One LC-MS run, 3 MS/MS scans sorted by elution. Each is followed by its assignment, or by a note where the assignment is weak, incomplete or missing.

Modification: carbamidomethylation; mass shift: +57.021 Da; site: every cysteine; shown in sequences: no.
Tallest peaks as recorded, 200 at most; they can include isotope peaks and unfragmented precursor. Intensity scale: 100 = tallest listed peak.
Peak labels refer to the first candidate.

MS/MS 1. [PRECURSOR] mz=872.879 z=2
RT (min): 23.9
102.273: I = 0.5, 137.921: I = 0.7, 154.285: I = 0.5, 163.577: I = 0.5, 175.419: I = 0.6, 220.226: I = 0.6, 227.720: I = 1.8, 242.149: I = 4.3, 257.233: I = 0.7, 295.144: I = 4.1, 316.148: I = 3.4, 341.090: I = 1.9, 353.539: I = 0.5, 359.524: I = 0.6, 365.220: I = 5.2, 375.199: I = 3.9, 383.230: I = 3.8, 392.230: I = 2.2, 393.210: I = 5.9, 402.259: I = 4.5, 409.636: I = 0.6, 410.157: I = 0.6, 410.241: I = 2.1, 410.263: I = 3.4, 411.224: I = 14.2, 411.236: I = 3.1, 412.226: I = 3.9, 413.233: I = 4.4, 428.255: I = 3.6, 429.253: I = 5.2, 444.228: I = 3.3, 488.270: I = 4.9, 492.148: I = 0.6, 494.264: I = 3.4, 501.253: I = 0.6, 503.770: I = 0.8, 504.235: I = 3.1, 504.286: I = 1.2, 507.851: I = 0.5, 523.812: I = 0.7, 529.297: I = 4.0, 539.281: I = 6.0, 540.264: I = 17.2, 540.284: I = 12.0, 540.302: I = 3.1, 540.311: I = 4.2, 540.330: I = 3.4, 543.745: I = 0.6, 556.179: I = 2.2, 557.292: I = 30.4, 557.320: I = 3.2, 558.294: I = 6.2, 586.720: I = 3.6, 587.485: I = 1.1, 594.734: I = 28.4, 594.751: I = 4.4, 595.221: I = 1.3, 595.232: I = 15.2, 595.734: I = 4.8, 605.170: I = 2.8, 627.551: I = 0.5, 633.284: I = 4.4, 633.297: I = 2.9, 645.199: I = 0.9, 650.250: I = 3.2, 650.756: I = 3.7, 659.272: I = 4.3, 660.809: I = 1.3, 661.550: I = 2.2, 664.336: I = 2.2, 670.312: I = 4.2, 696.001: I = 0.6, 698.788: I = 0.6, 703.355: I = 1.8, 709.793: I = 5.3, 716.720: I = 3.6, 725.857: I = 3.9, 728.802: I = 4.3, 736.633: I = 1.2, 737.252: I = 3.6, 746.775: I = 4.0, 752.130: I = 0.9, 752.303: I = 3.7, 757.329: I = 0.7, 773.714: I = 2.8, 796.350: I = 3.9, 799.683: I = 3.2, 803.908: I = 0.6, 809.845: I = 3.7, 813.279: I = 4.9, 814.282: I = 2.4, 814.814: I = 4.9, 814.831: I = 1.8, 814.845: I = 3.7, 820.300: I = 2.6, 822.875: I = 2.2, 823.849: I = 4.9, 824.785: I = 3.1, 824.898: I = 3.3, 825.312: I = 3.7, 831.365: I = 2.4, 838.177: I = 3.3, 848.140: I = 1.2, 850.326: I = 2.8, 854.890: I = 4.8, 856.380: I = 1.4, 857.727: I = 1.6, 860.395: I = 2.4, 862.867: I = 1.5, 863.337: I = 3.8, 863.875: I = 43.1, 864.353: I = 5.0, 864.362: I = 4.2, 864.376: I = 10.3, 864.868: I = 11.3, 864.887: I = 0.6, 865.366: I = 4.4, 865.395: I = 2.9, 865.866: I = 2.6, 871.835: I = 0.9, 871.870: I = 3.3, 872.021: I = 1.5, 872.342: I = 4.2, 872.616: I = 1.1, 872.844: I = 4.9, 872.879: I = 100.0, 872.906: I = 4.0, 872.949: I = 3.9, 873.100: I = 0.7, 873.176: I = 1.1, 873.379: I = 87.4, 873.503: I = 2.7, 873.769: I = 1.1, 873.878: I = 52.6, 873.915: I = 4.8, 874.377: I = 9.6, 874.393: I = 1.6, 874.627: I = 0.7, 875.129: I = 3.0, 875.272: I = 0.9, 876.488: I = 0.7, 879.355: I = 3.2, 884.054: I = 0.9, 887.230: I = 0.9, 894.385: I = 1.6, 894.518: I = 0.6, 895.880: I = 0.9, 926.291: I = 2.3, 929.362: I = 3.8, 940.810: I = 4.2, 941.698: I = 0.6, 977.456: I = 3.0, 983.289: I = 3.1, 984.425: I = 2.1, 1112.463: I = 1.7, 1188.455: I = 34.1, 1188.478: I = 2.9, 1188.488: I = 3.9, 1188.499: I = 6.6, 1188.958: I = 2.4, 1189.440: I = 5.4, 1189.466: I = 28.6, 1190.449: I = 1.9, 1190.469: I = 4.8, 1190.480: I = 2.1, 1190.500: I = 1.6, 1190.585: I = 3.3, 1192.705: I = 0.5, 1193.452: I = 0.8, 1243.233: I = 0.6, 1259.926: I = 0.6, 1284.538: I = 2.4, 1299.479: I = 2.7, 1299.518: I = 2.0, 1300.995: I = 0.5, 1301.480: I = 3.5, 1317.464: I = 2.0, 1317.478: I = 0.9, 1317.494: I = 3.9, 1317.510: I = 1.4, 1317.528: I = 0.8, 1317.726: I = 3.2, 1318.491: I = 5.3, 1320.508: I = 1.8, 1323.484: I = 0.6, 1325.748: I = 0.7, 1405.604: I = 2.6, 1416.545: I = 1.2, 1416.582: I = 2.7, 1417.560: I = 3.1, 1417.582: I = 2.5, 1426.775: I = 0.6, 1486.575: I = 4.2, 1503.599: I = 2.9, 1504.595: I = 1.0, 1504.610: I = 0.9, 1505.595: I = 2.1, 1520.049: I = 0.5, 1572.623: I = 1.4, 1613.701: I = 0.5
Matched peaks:
ion	m/z
y3	375.199
y4	504.235
y5	633.284
y9	1188.455
y9^2	594.734
y10	1317.494
y11	1416.582
y12	1503.599
y12^2	752.303
b2	242.149
b4	428.255
b5	557.292
b8	984.425
b9	1112.463
y10-H2O	1299.479
y10-H2O^2	650.250
y12-NH3	1486.575
b4-H2O	410.241
b4-NH3	411.224
b5-H2O	539.281
b5-NH3	540.264
b7-H2O	879.355
a5	529.297
prec-H2O^2	863.875
prec-NH3^2	864.362
prec^2	872.879
int SVE	316.148
int PY(ph)	341.090
int PY(ph)SQ	556.179
b4-NH3 isotope	412.226
b5 isotope	558.294
y9^2 isotope	595.232
y9^2 2nd isotope	595.734
y10-H2O^2 isotope	650.756
prec-H2O^2 isotope	864.376
y11 isotope	1417.582
y12 isotope	1504.595
y12 isotope	1504.610
Best candidate: QLSVEPY(ph)SQEEAER
Confidence: 98%

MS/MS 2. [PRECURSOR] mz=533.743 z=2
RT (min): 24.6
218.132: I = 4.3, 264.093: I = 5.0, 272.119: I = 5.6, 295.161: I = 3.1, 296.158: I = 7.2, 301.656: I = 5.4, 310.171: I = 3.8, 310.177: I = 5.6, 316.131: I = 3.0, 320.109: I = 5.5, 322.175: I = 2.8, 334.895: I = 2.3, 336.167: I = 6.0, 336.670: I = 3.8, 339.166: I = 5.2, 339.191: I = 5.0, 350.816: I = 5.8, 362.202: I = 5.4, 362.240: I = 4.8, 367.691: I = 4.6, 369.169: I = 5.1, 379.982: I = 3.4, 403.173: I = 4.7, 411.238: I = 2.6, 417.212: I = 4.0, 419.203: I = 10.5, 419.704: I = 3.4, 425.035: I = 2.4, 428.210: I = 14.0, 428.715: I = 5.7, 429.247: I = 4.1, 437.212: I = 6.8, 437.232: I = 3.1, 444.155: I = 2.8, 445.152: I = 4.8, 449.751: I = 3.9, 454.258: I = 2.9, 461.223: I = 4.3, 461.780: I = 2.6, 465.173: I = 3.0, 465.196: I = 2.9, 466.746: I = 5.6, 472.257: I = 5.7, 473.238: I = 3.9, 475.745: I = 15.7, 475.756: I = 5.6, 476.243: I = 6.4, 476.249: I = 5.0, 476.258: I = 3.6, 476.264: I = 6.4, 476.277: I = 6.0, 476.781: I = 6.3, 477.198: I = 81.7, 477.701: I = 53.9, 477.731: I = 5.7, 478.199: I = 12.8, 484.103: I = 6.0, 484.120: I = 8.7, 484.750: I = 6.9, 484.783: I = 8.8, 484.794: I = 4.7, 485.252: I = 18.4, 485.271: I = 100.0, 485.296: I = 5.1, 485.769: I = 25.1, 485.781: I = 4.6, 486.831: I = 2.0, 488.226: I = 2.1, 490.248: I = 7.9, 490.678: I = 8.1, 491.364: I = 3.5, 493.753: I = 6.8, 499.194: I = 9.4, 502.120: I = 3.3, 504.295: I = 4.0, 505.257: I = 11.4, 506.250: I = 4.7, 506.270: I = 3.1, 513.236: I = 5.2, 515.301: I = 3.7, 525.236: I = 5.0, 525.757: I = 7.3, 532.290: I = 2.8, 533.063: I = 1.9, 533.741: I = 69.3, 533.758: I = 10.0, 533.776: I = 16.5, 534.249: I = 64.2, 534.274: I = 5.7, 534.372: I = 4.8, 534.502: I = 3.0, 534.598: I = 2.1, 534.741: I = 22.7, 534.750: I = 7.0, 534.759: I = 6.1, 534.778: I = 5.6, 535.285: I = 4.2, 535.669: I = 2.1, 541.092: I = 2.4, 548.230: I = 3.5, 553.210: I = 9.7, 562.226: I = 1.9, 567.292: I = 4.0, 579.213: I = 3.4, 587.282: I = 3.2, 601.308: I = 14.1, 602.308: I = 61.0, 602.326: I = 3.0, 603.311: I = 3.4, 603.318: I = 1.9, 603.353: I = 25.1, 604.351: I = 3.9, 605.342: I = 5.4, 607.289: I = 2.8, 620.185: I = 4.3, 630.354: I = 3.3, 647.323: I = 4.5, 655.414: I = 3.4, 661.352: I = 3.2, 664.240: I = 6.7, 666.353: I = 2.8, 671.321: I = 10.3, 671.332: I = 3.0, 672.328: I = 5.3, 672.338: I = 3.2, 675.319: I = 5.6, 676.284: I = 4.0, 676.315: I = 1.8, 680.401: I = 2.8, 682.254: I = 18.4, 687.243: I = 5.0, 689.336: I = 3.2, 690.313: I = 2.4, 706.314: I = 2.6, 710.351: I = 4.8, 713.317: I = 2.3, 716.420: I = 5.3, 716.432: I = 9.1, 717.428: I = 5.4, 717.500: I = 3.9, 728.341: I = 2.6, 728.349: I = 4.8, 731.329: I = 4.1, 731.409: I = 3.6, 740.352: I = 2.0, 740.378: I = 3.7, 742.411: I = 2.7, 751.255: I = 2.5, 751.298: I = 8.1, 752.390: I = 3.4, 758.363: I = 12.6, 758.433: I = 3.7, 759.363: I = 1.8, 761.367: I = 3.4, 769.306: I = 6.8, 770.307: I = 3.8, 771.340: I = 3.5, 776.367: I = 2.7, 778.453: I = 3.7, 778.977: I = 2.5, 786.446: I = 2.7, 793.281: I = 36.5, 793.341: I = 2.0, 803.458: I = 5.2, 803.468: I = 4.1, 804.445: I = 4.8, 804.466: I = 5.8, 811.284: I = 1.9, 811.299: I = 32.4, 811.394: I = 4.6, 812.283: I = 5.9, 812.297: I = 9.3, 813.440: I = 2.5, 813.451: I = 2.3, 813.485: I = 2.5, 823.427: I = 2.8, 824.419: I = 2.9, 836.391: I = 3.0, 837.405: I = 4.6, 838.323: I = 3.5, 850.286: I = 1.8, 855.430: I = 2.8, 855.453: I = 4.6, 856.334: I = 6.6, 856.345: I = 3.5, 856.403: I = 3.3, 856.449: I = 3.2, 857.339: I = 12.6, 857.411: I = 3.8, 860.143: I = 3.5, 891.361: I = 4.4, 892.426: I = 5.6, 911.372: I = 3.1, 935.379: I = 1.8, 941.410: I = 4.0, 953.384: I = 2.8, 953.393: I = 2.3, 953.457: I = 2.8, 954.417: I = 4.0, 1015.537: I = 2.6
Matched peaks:
ion	m/z
y4	505.257
y5	602.308
y5^2	301.656
y6	769.306
y7	856.334
y8	953.393
y8^2	477.198
b4	465.173
b5	562.226
b6	675.319
y4-NH3	488.226
y6-H3PO4	671.321
y6-H2O	751.298
y6-H3PO4^2	336.167
y7-H3PO4	758.363
y7-H2O	838.323
y8-H3PO4	855.430
y8-H2O	935.379
y8-H3PO4^2	428.210
prec-H3PO4^2	484.750
prec-NH3^2	525.236
prec^2	533.741
y6-H3PO4^2 isotope	336.670
y8-H3PO4^2 isotope	428.715
y8^2 isotope	477.701
y8^2 2nd isotope	478.199
y5 isotope	603.311
y6-H3PO4 isotope	672.328
y7-H3PO4 isotope	759.363
y6 isotope	770.307
Best candidate: LPSS(ph)PLGCR
Confidence: 99%

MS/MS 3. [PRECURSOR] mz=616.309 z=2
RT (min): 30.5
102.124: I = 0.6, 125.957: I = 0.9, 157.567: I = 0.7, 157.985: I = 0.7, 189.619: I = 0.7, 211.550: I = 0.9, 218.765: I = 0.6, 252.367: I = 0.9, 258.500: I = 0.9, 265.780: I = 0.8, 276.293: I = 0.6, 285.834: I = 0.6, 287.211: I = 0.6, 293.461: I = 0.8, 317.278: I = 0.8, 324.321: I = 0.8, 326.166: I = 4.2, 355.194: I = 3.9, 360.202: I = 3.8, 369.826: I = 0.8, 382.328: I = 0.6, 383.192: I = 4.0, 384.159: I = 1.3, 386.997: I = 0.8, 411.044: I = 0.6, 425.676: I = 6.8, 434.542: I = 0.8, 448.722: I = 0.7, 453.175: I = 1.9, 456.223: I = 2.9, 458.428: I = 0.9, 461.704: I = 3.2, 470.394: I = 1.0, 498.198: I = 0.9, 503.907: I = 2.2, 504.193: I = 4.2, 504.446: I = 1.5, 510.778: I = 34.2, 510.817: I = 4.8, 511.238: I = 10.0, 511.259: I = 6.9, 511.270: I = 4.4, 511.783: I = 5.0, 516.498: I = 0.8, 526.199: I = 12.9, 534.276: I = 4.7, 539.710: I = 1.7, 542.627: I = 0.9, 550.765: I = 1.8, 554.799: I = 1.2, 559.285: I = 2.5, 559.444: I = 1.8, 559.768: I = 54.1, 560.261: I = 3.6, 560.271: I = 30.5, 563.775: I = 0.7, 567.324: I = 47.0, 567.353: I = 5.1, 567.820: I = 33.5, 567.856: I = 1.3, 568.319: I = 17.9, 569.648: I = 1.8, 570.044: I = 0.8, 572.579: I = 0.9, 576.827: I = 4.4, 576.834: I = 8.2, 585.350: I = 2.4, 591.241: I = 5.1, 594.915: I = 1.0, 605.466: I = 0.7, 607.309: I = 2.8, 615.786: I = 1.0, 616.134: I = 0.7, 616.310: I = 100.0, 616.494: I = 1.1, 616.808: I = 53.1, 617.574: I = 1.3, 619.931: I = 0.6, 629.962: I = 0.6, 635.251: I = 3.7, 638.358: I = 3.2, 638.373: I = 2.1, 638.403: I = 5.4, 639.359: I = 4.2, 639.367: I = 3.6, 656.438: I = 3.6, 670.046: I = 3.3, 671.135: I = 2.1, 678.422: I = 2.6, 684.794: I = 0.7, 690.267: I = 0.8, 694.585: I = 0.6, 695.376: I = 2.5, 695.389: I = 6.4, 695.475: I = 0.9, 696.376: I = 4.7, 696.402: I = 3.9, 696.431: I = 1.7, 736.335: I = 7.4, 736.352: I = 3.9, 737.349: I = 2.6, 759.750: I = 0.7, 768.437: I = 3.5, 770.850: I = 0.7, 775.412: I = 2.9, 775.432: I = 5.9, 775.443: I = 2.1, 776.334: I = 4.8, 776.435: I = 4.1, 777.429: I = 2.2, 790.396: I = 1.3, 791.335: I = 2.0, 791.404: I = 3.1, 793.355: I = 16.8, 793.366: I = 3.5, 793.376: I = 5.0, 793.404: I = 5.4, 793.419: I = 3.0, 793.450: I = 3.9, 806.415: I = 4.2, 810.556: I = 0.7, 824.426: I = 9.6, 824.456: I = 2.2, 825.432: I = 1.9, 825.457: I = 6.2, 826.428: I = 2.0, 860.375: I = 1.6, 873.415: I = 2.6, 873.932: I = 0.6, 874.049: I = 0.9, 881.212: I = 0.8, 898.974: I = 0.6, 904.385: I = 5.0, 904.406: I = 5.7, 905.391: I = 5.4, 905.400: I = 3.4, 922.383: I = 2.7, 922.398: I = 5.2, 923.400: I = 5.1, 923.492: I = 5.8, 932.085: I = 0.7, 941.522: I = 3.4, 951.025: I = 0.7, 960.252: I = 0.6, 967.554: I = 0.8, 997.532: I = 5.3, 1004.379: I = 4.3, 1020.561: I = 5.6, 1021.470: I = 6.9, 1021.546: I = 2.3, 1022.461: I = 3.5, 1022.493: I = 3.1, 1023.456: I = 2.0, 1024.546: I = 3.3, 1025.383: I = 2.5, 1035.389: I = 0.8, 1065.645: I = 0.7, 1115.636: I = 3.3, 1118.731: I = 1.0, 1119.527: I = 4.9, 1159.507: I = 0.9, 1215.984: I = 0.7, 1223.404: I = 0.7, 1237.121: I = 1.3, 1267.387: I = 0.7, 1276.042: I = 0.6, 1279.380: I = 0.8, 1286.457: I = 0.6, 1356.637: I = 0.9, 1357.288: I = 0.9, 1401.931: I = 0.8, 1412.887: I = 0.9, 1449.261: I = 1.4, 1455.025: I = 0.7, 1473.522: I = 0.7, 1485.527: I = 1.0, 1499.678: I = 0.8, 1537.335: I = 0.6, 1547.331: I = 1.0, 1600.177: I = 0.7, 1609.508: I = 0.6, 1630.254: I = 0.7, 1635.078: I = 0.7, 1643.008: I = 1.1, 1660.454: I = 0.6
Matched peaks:
ion	m/z
y4	526.199
y6	736.335
y7	793.355
y8	922.398
y8^2	461.704
y9	1021.470
y9^2	511.238
y10^2	559.768
b8	873.415
y6-H3PO4	638.358
y7-H3PO4	695.389
y7-NH3	776.334
y8-H3PO4	824.426
y8-H2O	904.385
y9-H3PO4	923.492
y10-H3PO4	1020.561
y10-H3PO4^2	510.778
y10-H2O^2	550.765
b8-H3PO4	775.432
prec-H3PO4^2	567.324
prec-H2O^2	607.309
prec^2	616.310
int PVEG	383.192
y10^2 isotope	560.271
prec-H3PO4^2 isotope	567.820
prec-H3PO4^2 2nd isotope	568.319
prec^2 isotope	616.808
b8-H3PO4 isotope	776.435
y8-H3PO4 isotope	825.432
y8-H3PO4 2nd isotope	826.428
y8-H2O isotope	905.391
y8 isotope	923.400
Best candidate: IPVEGPLS(ph)PSR
Confidence: 65%
Competing matches: IPVEGPLSPS(ph)R, probability 35%

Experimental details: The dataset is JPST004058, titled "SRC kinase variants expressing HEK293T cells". The biological source of the sample is Homo sapiens. Sample details: strain: HEK293T; material: cell lysate; extract: TiO2 phosphopeptide enrichment. enzyme=trypsin.